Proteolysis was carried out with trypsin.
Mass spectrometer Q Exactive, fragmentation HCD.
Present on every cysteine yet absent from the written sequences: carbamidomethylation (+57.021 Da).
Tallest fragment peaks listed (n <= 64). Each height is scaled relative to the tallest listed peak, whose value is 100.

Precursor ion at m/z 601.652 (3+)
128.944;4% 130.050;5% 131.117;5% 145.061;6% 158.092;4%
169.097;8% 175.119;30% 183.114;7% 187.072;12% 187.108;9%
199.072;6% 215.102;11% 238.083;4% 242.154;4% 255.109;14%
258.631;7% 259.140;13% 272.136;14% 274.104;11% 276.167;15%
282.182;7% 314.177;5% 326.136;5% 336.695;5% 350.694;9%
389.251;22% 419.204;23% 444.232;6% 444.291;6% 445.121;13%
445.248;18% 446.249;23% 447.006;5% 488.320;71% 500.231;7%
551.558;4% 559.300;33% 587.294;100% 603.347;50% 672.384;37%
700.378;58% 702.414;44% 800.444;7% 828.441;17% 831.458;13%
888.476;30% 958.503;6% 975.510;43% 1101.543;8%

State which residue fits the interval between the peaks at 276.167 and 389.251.
Taking the difference yields 113.084, in agreement with leucine or isoleucine (L/I), residue mass 113.084.

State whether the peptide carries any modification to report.
The answer is no.

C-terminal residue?
Arginine, R.

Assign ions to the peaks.
* 175.119 = y1 +R
* 276.167 = y2 +T
* 389.251 = y3 +L
* 488.320 = y4 +V
* 603.347 = y5 +D
* 702.414 = y6 +V
* 831.458 = y7 +E
* 888.476 = y8 +G
* 975.510 = y9 +S
* 272.136 = b2 +DR
* 419.204 = b3 +F
* 258.631 = b4++ +P
* 587.294 = b5 +A
* 700.378 = b6 +L
* 350.694 = b6++
* 828.441 = b7 +Q
* 1101.543 = b10 +SGE
* 158.092 = y1-NH3
* 259.140 = y2-NH3
* 255.109 = b2-NH3
* 559.300 = a5
* 672.384 = a6
* 800.444 = a7
* 145.061 = internal SG
* 169.097 = internal PA
* 187.072 = internal GE
* 187.108 = internal VD-CO
* 215.102 = internal VD
* 274.104 = internal SGE
* 282.182 = internal PAL

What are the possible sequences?
DRFPALQSGEVDVLTR
Assignment confidence: confident

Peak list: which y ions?
y1, y2, y3, y4, y5, y6, y7, y8 and y9.

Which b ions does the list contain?
b2, b3, b4, b5, b6, b7 and b10.

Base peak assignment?
The annotation at m/z 587.294 is b5, which stands for the first 5 residues (DRFPA), charge 1+.